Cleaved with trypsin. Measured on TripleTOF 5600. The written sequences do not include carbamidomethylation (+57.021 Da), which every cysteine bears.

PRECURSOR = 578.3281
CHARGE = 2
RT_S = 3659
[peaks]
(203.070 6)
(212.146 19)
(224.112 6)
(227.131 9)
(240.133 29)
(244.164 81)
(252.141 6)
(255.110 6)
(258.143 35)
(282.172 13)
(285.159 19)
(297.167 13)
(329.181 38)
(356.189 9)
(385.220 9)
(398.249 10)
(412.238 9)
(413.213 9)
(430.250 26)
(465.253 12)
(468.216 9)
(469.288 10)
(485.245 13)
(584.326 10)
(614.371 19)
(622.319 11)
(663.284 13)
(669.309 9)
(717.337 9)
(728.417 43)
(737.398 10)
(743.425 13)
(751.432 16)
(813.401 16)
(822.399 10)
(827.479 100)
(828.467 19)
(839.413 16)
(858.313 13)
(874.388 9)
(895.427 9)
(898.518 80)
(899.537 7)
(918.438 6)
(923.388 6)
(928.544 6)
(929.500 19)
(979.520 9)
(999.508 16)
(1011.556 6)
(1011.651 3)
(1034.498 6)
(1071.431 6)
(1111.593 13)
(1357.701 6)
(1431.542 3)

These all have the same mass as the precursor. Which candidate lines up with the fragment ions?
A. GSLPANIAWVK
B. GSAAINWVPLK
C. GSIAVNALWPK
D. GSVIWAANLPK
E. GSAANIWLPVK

The peptide is GSIAVNALWPK (C). For the b and y ions, the match counts are 2 for A, 0 for B, 8 for C, 1 for D and 0 for E.

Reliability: confident
What each peak is:
240.133	b3-H2O
244.164	y2
258.143	b3
329.181	b4
356.189	y6-NH3++
412.238	y3-H2O
413.213	y3-NH3
430.250	y3
614.371	y5
728.417	y6
827.479	y7
898.518	y8